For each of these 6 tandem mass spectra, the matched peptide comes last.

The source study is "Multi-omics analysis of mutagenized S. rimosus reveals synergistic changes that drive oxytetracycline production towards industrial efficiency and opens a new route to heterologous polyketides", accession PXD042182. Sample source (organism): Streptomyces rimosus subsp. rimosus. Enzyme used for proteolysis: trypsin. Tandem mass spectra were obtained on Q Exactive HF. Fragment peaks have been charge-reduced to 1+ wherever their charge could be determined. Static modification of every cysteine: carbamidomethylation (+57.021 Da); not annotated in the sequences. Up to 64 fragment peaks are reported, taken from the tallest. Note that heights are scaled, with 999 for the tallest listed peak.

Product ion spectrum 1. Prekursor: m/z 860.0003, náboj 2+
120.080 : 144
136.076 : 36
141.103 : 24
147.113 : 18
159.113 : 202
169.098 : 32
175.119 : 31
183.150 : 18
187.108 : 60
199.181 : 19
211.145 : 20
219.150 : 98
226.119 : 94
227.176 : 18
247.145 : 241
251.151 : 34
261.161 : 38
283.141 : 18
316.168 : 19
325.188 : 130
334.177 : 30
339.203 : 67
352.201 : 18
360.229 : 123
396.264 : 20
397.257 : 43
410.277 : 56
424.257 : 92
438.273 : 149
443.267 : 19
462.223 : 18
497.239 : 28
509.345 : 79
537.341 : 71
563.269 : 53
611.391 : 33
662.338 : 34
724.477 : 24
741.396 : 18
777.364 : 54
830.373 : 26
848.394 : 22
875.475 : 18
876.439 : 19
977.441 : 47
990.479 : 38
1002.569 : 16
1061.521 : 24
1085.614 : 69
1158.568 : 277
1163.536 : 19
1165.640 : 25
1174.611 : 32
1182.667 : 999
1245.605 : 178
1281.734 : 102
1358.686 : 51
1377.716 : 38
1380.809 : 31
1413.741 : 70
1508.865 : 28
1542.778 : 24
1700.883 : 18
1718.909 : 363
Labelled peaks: 136.076 is immonium Y | 175.119 is y1 | 183.150 is a2 | 211.145 is b2 | 325.188 is internal PQV | 339.203 is b3 | 410.277 is a4 | 424.257 is internal PQVV | 438.273 is b4 | 509.345 is a5 | 537.341 is b5 | 875.475 is y8 | 1085.614 is y10 | 1165.640 is y11-NH3 | 1182.667 is y11 | 1281.734 is y12 | 1380.809 is y13 | 1508.865 is y14
Sequence: LPQVVPPLAAYQPAVR
Probability correct: 90%
Competing matches: none
PTMs: none; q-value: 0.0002; Measured neutral mass: 1717.986 Da; Residues whose order the peaks leave open: L1-P2, P7-L8, A9-V15

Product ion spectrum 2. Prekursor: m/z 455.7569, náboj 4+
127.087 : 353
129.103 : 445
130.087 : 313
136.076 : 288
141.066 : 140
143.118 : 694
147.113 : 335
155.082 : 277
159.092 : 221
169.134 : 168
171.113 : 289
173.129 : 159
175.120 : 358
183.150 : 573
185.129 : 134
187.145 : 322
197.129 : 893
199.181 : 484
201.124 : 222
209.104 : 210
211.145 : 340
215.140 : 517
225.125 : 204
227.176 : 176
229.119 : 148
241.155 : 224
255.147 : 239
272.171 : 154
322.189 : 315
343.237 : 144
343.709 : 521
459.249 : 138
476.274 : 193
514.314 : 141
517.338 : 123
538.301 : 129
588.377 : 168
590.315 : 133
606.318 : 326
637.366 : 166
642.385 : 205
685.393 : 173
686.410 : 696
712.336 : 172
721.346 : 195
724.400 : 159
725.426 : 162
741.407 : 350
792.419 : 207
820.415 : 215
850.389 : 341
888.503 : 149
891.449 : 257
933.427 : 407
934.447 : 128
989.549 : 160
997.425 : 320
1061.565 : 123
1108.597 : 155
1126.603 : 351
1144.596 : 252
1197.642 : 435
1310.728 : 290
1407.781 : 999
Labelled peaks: 129.103 is y1-H2O | 130.087 is y1-NH3 | 136.076 is immonium Y | 147.113 is y1 | 215.140 is a2 | 225.125 is b2-H2O | 322.189 is internal LAH | 517.338 is y5 | 588.377 is y6 | 590.315 is y11-H2O++ | 725.426 is y7 | 888.503 is y8 | 989.549 is y9 | 1108.597 is y10-H2O | 1126.603 is y10 | 1197.642 is y11 | 1310.728 is y12 | 1407.781 is y13
Sequence: ELGLPLAHTYHALGTVK
Probability correct: 99%
Competing matches: none
PTMs: none; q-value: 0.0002; Measured neutral mass: 1818.998 Da; Residues whose order the peaks leave open: E1-L4, L13-V16

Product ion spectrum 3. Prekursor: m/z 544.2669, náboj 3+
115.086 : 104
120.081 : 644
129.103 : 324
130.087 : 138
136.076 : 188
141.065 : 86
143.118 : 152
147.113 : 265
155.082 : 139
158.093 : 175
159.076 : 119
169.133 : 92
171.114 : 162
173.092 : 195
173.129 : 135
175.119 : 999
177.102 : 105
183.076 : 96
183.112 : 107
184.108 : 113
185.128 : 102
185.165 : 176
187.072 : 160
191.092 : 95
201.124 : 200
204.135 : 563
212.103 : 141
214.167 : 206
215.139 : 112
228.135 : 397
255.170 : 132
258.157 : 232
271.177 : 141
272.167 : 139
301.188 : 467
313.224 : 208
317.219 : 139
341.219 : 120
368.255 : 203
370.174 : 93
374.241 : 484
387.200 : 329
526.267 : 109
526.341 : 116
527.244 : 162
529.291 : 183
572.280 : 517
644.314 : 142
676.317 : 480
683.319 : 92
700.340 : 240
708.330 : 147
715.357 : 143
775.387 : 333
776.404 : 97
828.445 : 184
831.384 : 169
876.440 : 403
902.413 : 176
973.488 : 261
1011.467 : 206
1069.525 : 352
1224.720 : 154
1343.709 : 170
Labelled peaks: 158.093 is y1-NH3 | 159.076 is a2 | 175.119 is y1 | 187.072 is b2 | 370.174 is y3-NH3 | 387.200 is y3 | 572.280 is y5 | 683.319 is y6-NH3 | 700.340 is y6 | 831.384 is y7 | 902.413 is y8
Sequence: ADGSLATLAMQGQPDR
Probability correct: 90%
Competing matches: none
PTMs: none; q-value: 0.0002; Measured neutral mass: 1629.779 Da; Residues whose order the peaks leave open: A1-D2, G3-L8, G12-Q13, P14-D15

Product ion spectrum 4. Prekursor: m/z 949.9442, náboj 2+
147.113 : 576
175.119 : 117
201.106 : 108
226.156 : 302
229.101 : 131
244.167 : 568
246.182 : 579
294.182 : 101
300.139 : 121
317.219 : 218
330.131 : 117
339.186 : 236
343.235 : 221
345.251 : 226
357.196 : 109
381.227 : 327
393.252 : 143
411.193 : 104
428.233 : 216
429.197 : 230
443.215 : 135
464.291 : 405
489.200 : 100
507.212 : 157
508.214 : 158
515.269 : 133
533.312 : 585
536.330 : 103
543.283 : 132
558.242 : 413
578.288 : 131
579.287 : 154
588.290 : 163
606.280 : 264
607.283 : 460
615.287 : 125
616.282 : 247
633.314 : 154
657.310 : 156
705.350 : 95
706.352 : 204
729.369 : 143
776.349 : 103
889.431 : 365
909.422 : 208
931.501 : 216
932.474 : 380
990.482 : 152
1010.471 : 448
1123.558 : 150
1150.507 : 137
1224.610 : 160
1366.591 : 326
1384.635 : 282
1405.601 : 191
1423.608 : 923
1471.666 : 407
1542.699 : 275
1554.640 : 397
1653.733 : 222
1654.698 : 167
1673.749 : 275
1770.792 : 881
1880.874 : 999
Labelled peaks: 147.113 is y1 | 201.106 is internal PM-CO | 226.156 is b2 | 229.101 is internal PM | 246.182 is y2 | 300.139 is internal PMA | 339.186 is b3-H2O | 345.251 is y3 | 357.196 is b3 | 428.233 is b4 | 515.269 is b5 | 533.312 is y5 | 776.349 is b7 | 889.431 is b8 | 909.422 is y8 | 990.482 is b9 | 1010.471 is y9 | 1123.558 is y10 | 1150.507 is b10 | 1224.610 is y11 | 1366.591 is b12 | 1384.635 is y12 | 1405.601 is b13-H2O | 1423.608 is b13 | 1471.666 is y13 | 1542.699 is y14 | 1554.640 is b14 | 1653.733 is b15 | 1673.749 is y15 | 1770.792 is y16
Sequence: KPMASCTITCTDGMVVK
Probability correct: 99%
Competing matches: none
PTMs: only the fixed ones; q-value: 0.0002; Measured neutral mass: 1897.874 Da; Residues whose order the peaks leave open: T11-D12

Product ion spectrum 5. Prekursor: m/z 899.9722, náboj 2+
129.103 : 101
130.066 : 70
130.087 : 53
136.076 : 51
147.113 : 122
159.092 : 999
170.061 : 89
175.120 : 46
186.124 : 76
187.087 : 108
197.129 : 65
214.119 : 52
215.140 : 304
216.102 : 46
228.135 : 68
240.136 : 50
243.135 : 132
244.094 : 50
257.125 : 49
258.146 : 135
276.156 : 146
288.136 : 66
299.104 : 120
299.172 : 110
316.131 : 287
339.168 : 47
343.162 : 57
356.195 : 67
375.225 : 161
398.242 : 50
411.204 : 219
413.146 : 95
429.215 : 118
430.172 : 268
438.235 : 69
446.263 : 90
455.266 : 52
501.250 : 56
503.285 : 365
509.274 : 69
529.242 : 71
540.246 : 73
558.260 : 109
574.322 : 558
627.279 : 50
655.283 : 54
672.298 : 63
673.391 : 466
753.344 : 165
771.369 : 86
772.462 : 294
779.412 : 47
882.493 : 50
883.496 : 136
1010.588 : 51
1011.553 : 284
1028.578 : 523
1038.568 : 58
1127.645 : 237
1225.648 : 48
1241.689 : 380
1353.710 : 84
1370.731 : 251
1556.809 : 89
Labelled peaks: 129.103 is y1-H2O | 130.087 is y1-NH3 | 147.113 is y1 | 159.092 is immonium W | 186.124 is internal NV-CO | 214.119 is internal NV | 215.140 is a2 | 228.135 is internal VQ | 243.135 is b2 | 244.094 is internal EN | 257.125 is internal QQ | 258.146 is y2-H2O | 276.156 is y2 | 288.136 is internal WE-CO | 299.172 is internal VAGA | 316.131 is internal WE | 343.162 is internal ENV | 356.195 is internal VQQ | 375.225 is y3 | 398.242 is internal QVVA | 411.204 is b3-H2O | 429.215 is b3 | 430.172 is internal WEN | 446.263 is y4 | 455.266 is internal VQQV | 503.285 is y5 | 529.242 is internal WENV | 540.246 is b4-H2O | 558.260 is b4 | 574.322 is y6 | 672.298 is b5 | 673.391 is y7 | 771.369 is b6 | 772.462 is y8 | 883.496 is y9-NH3 | 1011.553 is y10-NH3 | 1028.578 is y10 | 1127.645 is y11 | 1241.689 is y12 | 1353.710 is y13-NH3 | 1370.731 is y13 | 1556.809 is y14
Sequence: EIWENVQQVVAGAVEK
Probability correct: 99%
Competing matches: none
PTMs: none; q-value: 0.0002; Measured neutral mass: 1797.930 Da; Residues whose order the peaks leave open: E1-I2

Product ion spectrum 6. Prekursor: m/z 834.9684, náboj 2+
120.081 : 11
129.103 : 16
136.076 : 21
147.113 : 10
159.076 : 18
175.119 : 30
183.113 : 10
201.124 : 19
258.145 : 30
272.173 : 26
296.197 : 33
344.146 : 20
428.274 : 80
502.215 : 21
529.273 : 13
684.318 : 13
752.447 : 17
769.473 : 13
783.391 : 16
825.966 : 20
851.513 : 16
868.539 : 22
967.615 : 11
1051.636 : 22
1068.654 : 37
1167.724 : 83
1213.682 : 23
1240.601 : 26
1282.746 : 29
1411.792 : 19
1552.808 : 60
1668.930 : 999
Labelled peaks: 159.076 is b2 | 175.119 is y1 | 258.145 is b3 | 272.173 is y2 | 344.146 is internal VED | 428.274 is y3 | 502.215 is b5 | 684.318 is b7-H2O | 752.447 is y6-NH3 | 769.473 is y6 | 783.391 is b8-H2O | 825.966 is prec-H2O++ | 851.513 is y7-NH3 | 868.539 is y7 | 967.615 is y8 | 1051.636 is y9-NH3 | 1068.654 is y9 | 1167.724 is y10 | 1282.746 is y11 | 1411.792 is y12 | 1668.930 is prec
Sequence: SAVEDVTVVILDRPR
Probability correct: 99%
Competing matches: none
PTMs: none; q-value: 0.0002; Measured neutral mass: 1667.922 Da; Residues whose order the peaks leave open: S1-A2, I10-D12